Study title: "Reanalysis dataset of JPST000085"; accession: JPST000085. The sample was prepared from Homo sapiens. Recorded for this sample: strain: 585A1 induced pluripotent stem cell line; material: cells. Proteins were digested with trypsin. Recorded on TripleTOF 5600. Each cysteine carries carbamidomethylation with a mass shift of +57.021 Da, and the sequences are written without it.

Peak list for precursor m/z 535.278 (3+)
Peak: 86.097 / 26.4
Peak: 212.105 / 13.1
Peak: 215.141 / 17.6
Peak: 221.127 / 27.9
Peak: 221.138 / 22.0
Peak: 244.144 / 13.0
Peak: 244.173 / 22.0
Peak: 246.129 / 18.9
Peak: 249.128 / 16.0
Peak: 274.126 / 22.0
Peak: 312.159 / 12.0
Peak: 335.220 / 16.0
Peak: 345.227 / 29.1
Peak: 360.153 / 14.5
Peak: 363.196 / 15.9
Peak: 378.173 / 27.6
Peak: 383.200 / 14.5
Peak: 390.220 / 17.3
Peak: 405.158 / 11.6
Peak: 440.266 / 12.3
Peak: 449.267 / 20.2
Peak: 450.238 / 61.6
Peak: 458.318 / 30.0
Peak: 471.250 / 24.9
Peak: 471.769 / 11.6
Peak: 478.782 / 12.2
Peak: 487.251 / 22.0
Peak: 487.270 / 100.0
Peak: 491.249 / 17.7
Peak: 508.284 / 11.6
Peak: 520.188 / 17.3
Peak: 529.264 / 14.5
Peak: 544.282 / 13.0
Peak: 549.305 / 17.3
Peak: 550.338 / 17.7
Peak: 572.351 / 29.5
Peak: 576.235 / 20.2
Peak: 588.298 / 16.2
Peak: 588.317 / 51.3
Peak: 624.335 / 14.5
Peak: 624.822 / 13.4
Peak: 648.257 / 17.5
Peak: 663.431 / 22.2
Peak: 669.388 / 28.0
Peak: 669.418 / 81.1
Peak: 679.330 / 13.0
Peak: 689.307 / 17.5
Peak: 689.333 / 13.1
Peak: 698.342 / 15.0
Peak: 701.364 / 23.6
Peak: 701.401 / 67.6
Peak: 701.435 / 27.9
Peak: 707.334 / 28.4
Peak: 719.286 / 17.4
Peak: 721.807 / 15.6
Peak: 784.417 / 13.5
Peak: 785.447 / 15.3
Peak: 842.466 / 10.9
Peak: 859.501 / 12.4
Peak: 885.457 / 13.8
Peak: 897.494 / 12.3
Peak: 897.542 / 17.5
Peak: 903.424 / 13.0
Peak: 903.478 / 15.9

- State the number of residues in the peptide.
  Number of residues: 14.

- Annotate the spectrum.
  immonium L/I: 86.097
a2: 221.127
b2: 249.128
b3: 378.173
y3: 390.220
y8-H2O 2+: 440.266
y8 2+: 449.267
y4: 487.270
b4: 491.249
y5: 588.317
b6-H2O: 689.333
y6: 701.401
b6: 707.334
b8-H2O: 885.457

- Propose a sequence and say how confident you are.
  TFEISEPVITPSQR, 90%

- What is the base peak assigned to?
  The ion y4 accounts for m/z 487.270: the last 4 residues (PSQR), charge 1+.

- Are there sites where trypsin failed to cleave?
  No missed cleavages.

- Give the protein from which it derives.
  Non-structural maintenance of chromosomes element 4 homolog A (NSMCE4A, Q9NXX6), residues 366 to 379.

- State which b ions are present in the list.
  b2, b3, b4 and b6.